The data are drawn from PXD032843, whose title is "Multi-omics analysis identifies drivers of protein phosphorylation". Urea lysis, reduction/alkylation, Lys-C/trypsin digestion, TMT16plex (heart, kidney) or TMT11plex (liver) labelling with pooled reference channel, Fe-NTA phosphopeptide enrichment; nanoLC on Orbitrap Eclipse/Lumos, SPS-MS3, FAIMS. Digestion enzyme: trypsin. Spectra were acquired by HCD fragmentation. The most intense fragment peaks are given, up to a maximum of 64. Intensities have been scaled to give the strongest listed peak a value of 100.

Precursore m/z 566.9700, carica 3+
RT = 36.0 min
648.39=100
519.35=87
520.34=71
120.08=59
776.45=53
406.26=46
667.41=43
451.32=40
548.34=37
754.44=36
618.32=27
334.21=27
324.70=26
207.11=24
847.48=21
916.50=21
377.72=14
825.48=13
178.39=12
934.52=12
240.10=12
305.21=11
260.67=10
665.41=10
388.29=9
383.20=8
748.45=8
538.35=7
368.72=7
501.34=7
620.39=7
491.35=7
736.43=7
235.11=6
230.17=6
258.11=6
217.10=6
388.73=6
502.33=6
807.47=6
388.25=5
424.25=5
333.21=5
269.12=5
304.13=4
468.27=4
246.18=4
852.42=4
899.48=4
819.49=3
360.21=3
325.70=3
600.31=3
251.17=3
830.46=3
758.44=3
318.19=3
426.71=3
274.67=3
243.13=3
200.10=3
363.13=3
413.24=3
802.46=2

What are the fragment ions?
451.32 is y1, 618.32 is y2, 383.20 is y3++, 852.42 is y4, 426.71 is y4++, 406.26 is b1, 519.35 is b2, 648.39 is b3, 776.45 is b4, 847.48 is b5, 934.52 is b6, 520.34 is y2-H3PO4, 600.31 is y2-H2O, 260.67 is y2-H3PO4++, 667.41 is y3-H3PO4, 334.21 is y3-H3PO4++, 754.44 is y4-H3PO4, 377.72 is y4-H3PO4++, 825.48 is y5-H3PO4, 413.24 is y5-H3PO4++, 501.34 is b2-H2O, 758.44 is b4-H2O, 830.46 is b5-NH3, 916.50 is b6-H2O, 491.35 is a2, 620.39 is a3, 748.45 is a4, 819.49 is a5, 200.10 is internal QA, 207.11 is internal SF-CO, 217.10 is internal SF-H2O, 235.11 is internal SF, 240.10 is internal EQ-H2O, 243.13 is internal IE, 258.11 is internal EQ, 120.08 is F immonium, 305.21 is cleaved tag

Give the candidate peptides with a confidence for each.
(+304.21)-TIEQASFS(+79.97)K(+304.21)
Estimated confidence: 0.99
Runners-up: -

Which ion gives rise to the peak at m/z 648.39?
m/z 648.39 is assigned as b3, that is, the first 3 residues (TIE), charge 1+.

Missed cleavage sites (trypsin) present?
None.

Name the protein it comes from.
UbiE1 (Tmt1a, Q1XG79), residues 211 to 219.

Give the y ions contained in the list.
y1, y2, y3 and y4.